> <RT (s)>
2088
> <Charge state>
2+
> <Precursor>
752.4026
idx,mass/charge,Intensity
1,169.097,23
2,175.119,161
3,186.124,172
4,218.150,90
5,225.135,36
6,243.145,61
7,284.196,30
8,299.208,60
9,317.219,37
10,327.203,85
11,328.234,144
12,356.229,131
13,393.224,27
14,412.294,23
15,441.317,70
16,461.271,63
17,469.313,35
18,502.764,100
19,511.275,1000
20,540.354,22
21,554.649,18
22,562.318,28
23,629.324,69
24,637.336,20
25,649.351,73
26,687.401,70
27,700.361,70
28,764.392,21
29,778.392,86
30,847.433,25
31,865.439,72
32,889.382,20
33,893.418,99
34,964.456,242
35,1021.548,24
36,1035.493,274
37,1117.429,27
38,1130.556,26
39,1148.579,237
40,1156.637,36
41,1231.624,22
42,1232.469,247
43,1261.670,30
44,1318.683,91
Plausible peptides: {"GKGILAADESTGSVAK": "99%"}
Mods: none
Calculated mass: 1502.7940 Da
Error: -2.3 ppm
Intensity explained: 50%
Cleavages seen: 12 of 15
Ions assigned: 169.097 b2-NH3 | 186.124 b2 | 218.150 y2 | 225.135 b3-H2O | 243.145 b3 | 284.196 int(GIL) | 299.208 y3-H2O | 317.219 y3 | 328.234 a4 | 356.229 b4 | 412.294 int(KGIL) | 441.317 a5 | 461.271 y5 | 469.313 b5 | 540.354 b6 | 562.318 y6 | 649.351 y7 | 778.392 y8 | 893.418 y9 | 964.456 y10 | 1035.493 y11 | 1148.579 y12 | 1261.670 y13 | 1318.683 y14

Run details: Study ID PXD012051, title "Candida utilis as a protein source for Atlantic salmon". The origin of the sample is Salmo salar. Experimental condition: material: blood plasma. Peptides were produced with trypsin as the protease. Instrument for these spectra: Q Exactive.